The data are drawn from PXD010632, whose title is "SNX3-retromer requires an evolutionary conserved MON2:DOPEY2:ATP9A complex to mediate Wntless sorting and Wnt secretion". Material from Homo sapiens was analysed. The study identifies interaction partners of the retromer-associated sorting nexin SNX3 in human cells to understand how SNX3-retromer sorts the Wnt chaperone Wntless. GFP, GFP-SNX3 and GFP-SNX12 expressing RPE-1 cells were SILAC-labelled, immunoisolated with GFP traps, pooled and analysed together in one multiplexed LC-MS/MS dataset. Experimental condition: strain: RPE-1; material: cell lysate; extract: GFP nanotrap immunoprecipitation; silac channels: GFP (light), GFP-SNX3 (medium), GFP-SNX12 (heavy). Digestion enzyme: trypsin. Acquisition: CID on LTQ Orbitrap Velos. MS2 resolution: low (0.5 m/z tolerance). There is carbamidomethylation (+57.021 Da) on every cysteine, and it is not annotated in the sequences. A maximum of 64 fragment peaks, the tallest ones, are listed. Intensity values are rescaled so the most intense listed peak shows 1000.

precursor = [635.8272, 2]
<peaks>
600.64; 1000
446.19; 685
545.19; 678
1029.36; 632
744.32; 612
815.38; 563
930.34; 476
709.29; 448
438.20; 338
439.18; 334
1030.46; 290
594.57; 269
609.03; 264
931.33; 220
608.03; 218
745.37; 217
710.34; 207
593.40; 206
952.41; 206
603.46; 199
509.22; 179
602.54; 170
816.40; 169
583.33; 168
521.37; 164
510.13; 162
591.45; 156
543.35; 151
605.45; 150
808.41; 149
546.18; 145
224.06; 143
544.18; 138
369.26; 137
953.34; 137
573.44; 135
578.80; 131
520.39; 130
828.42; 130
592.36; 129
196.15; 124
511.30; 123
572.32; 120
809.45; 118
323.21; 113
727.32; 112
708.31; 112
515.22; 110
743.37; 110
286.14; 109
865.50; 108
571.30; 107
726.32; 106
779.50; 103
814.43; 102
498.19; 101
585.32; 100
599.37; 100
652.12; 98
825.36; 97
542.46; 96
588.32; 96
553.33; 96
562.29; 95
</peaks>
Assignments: 286.14 y2+ +TR[+10.0083] | 446.19 y3+ +C | 545.19 y4+ +V | 744.32 y6+ +QA | 815.38 y7+ +A | 930.34 y8+ +D | 1029.36 y9+ +V | 515.22 y9++ | 726.32 b7+ | 825.36 b8+ +V | 727.32 y6-NH3+ | 224.06 b2-H2O+ | 323.21 b3-H2O+ | 438.20 b4-H2O+ | 509.22 b5-H2O+ | 708.31 b7-H2O+ | 709.29 b7-NH3+ | 808.41 b8-NH3+ | 546.18 y4+ M+1 | 710.34 b7-NH3+ M+1 | 745.37 y6+ M+1 | 816.40 y7+ M+1 | 931.33 y8+ M+1 | 1030.46 y9+ M+1
Best match: QIVDAQAVCTR[+10.0083]
Confidence: very high
PTMs: a heavy SILAC label on R11; Molecular formula: C45[13C]6H89N13[15N]4O18S; Theoretical neutral mass: 1269.6375 Da; Error: +1.9 ppm; Matched intensity: 51%; Cleavages seen: 7 of 10